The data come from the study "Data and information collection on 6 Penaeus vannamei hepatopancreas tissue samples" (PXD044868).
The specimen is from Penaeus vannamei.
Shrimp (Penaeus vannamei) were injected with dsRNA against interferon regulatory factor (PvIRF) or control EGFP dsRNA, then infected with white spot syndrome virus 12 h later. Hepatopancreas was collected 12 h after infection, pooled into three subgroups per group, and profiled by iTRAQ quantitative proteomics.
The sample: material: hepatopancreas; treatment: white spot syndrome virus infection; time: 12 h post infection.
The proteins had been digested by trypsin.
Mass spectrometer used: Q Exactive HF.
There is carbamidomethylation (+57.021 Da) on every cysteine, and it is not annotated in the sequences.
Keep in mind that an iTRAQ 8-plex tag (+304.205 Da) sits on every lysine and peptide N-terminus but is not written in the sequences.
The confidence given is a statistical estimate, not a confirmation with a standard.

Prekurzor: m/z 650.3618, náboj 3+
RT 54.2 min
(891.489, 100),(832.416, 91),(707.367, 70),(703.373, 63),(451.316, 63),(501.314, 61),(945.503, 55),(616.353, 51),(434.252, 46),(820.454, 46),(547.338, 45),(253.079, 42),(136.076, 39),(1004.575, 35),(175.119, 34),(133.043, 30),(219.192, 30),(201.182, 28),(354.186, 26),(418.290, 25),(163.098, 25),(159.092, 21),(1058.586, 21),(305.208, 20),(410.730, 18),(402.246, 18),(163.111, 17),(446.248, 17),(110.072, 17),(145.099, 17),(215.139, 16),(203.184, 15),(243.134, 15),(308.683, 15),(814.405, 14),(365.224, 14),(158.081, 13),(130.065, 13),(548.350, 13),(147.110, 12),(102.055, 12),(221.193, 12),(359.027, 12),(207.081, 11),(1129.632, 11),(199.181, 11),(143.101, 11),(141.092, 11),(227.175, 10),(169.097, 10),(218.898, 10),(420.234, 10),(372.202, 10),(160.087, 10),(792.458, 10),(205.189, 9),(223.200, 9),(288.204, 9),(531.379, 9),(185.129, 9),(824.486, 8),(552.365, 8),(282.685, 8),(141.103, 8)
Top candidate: EICLALLESDVNIR [high, 99%]
Modifications: only the fixed ones | Theoretical neutral mass: 1948.0606 Da | Mass error: +1.5 ppm | From protein: Signal recognition particle 54 kDa protein (C7M84_002127, A0A3R7SWX2) | Location: 34-47 | Neutral mass: 1948.064 Da | Residues whose order the peaks leave open: S9-D10
Assigned peaks:
y(1)+ 175.12
y(2)+ 288.20
y(3)+ 402.25
y(4)+ 501.31
y(6)+ 703.37
y(7)+ 832.42
y(8)+ 945.50
y(9)+ 1058.59
y(10)+ 1129.63
b(1)+ 434.25
b(2)+ 547.34
b(3)+ 707.37
b(4)+ 820.45
b(5)+ 891.49
b(6)+ 1004.58
y(7)-H2O+ 814.41
a(4)+ 792.46
LA internal 185.13
LL-CO internal 199.18
LE-CO internal 215.14
LL internal 227.18
LE internal 243.13
imm E 102.06
imm C(cam) 133.04